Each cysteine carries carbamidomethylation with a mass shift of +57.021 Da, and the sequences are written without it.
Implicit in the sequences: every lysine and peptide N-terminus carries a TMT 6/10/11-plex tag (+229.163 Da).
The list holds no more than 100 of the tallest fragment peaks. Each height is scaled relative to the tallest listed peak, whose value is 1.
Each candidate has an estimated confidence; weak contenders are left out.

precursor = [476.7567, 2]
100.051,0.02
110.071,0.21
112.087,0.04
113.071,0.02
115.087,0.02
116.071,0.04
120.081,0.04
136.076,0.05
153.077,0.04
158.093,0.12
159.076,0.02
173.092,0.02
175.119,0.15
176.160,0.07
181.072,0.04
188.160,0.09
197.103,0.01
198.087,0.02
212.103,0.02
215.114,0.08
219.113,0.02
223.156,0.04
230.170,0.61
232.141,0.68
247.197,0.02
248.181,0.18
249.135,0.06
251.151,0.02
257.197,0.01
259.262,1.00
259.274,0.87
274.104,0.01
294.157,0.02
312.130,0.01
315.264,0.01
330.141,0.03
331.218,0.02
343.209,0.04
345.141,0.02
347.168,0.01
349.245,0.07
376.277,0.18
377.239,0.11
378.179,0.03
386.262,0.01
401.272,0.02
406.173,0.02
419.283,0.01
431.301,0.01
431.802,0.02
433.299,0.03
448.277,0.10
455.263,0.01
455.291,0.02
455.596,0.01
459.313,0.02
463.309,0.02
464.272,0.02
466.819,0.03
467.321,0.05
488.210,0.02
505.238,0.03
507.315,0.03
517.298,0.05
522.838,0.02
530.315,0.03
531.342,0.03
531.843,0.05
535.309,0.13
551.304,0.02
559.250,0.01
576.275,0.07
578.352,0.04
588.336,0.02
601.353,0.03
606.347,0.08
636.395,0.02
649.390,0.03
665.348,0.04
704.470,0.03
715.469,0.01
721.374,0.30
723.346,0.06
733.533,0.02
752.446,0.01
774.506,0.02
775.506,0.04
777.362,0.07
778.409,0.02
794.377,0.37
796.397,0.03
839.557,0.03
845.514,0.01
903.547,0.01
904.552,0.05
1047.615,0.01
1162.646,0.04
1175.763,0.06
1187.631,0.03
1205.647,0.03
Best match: FASADGR
Probability correct: 99%
PTMs: only the fixed ones; Calculated monoisotopic mass: 951.4977 Da; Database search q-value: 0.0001; Organism: Bacillus subtilis; Order not fixed by the main ion series: none
What each peak is:
immonium R-NH3 112.087
immonium F 120.081
y1-NH3 158.093
y1 175.119
y2-NH3 215.114
intact tag 230.170
y2 232.141
SAD internal 274.104
y3-NH3 330.141
ASAD internal 345.141
y3 347.168
a1 349.245
b1 377.239
b2 448.277
y5-NH3 488.210
y5 505.238
a3 507.315
b3-H2O 517.298
b3 535.309
y6-NH3 559.250
y6 576.275
a4 578.352
b4-H2O 588.336
b4 606.347
b5 721.374

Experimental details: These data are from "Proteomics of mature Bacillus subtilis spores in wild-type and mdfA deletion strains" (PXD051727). The analysed material came from Bacillus subtilis PY79. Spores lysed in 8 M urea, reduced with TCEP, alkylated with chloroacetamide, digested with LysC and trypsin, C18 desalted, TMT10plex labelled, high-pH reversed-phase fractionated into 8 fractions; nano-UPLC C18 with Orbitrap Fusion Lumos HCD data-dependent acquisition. Recorded for this sample: strain: PY79; material: mature spores; extract: high pH reversed-phase peptide fraction; fraction: 3. Proteolytic enzyme: trypsin.